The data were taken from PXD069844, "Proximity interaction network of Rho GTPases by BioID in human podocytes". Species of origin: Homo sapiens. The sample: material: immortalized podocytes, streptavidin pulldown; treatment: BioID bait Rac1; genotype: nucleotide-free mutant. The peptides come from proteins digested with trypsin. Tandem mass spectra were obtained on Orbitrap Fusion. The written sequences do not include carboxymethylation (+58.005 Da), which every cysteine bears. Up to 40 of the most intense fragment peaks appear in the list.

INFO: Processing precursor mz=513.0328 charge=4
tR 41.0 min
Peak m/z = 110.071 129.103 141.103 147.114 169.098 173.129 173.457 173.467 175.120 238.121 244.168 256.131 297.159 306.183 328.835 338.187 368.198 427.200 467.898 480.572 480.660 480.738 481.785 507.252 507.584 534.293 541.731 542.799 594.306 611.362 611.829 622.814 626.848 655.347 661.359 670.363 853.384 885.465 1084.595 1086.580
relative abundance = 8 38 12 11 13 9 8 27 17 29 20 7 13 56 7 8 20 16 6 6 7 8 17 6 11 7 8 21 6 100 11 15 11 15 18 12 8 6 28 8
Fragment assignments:
  147.114 y1
  244.168 y2
  611.362 y6
  306.183 y6++
  1084.595 b11
  542.799 b11++
  626.848 b13++
  670.363 b14++
  129.103 y1-H2O
  297.159 b3-H2O
  655.347 b6-NH3
  534.293 b11-NH3++
  661.359 b14-H2O++
  141.103 int AP-CO
  169.098 int AP
  238.121 int PAS-H2O
  256.131 int PAS
  368.198 int PAQA
Likeliest peptide: AKDQTKAQAAAPASVPAQAPK - 90%
Modifications: none; Molecular formula: C88H149N27O29; Theoretical neutral mass: 2048.1015 Da; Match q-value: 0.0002; Protein: Large ribosomal subunit protein eL29 (RPL29, P47914); Species: Homo sapiens; Precursor neutral mass: 2048.102 Da